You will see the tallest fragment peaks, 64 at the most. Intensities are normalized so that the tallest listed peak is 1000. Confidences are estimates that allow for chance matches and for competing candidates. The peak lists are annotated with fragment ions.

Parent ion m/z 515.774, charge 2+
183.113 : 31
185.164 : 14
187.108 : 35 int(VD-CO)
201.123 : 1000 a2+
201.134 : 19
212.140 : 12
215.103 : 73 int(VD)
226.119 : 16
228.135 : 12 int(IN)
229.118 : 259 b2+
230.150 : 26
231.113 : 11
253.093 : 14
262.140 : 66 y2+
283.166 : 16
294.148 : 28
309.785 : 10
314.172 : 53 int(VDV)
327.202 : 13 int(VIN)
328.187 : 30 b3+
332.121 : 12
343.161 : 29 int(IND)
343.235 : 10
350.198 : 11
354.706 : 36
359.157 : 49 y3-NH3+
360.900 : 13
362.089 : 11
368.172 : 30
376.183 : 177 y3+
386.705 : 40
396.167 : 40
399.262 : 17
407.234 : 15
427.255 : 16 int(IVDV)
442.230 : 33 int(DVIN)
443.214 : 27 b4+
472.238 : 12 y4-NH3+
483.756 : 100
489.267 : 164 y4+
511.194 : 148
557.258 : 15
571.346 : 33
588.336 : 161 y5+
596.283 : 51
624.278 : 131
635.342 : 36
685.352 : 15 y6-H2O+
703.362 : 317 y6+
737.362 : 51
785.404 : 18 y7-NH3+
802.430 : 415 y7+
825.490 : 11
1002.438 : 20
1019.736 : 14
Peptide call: DIVDVINDK (99%)
Monoisotopic mass: 1029.5342 Da
Explained intensity: 74%
Cleavages seen: 6 of 8
Protein: DNA-directed RNA polymerase subunit beta' (rpoC, Q8KG14)
Position in protein: 902-910

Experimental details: Taxon: Chlorobaculum tepidum TLS. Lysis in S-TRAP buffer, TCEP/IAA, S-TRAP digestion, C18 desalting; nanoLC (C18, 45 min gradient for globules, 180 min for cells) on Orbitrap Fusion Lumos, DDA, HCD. Conditions of this sample: material: whole cell lysate; time: 40 hours post incubation. Digestion: trypsin. Fragmented using HCD.